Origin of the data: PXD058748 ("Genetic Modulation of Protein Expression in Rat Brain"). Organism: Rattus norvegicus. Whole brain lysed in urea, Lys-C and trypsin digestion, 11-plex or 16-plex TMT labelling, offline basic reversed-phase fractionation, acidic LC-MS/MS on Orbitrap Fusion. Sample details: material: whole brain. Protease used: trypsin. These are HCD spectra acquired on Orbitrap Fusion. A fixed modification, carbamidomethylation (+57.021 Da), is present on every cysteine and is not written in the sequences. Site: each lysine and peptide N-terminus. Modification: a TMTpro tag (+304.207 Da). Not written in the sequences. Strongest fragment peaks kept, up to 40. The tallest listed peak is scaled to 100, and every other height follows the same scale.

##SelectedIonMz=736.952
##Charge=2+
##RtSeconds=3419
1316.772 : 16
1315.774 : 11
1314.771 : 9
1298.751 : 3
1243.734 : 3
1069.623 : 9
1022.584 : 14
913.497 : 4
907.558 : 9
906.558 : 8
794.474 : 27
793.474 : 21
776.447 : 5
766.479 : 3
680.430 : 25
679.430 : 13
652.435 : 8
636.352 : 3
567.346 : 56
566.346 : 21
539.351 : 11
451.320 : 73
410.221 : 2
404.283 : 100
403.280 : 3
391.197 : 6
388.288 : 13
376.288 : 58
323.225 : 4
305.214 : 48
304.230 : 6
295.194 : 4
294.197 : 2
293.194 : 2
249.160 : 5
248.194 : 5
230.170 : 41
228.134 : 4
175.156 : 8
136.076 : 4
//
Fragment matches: 451.320 [y1+ +K]; 566.346 [y2+ +D]; 679.430 [y3+ +L]; 793.474 [y4+ +N]; 906.558 [y5+ +I]; 1069.623 [y6+ +Y]; 404.283 [b1+ +V]; 567.346 [b2+ +Y]; 680.430 [b3+ +I]; 794.474 [b4+ +N]; 907.558 [b5+ +L]; 1022.584 [b6+ +D]; 376.288 [a1+]; 539.351 [a2+]; 652.435 [a3+]; 766.479 [a4+]; 228.134 [int. IN]; 391.197 [int. YIN]; 136.076 [imm. Y]; 305.214 [intact tag]
Putative IDs: {"VYINLDK": "firm"}
Elemental formula: C56[13C]14H115N11[15N]4O18
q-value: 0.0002
Measured neutral mass: 1471.889 Da
Residues the ladder does not order: none